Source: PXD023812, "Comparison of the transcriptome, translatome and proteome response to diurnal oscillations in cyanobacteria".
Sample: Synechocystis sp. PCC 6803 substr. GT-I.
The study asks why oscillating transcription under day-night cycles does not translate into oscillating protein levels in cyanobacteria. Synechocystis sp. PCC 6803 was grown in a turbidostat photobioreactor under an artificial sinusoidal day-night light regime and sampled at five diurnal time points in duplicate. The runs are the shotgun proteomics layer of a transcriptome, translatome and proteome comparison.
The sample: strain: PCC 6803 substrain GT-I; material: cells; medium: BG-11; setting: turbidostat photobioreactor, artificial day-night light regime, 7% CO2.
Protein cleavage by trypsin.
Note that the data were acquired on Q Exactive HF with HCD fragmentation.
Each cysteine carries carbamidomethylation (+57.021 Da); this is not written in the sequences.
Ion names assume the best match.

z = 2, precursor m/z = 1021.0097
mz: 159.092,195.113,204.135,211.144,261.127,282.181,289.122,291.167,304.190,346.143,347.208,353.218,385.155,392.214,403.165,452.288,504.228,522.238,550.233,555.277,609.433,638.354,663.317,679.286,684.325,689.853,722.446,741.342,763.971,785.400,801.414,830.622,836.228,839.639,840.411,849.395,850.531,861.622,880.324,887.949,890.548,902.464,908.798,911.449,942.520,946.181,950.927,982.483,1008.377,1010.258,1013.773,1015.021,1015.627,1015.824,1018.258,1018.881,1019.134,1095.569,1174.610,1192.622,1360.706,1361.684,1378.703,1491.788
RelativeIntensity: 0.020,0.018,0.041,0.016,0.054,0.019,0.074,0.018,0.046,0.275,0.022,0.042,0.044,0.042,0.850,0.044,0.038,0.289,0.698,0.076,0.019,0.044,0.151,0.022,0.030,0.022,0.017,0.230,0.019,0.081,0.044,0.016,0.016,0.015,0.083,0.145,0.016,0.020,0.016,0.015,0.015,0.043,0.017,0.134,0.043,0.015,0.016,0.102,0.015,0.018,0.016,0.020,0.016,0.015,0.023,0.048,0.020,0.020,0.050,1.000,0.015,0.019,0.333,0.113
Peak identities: 159.092: Imm-W, 204.135: y2, 211.144: internal PL, 261.127: a2, 282.181: internal PLA, 289.122: b2, 291.167: y3, 346.143: b3, 353.218: internal PLAA, 385.155: b4-18, 392.214: y4, 403.165: b4, 452.288: internal PLAAV, 522.238: a5, 550.233: b5, 555.277: y5, 663.317: b6, 684.325: y6, 689.853: y13(2+), 741.342: y7, 785.400: b7-64, 840.411: y8, 849.395: b7, 911.449: y9, 982.483: y10, 1095.569: y11, 1174.610: y12-18, 1192.622: y12, 1361.684: y13-17, 1378.703: y13, 1491.788: y14
Assignment: [Formyl]-M[Oxidation]LGGFLWPLAAVGEYTSGK, probability 0.90
Modifications: formylation on the N-terminus and oxidation on M1
Calculated monoisotopic mass: 2040.0027 Da
Intensity explained: 87%
Taxon: Synechocystis sp.
Measured neutral mass: 2040.005 Da
Order not shown by the fragments: M1-L2, G18-K19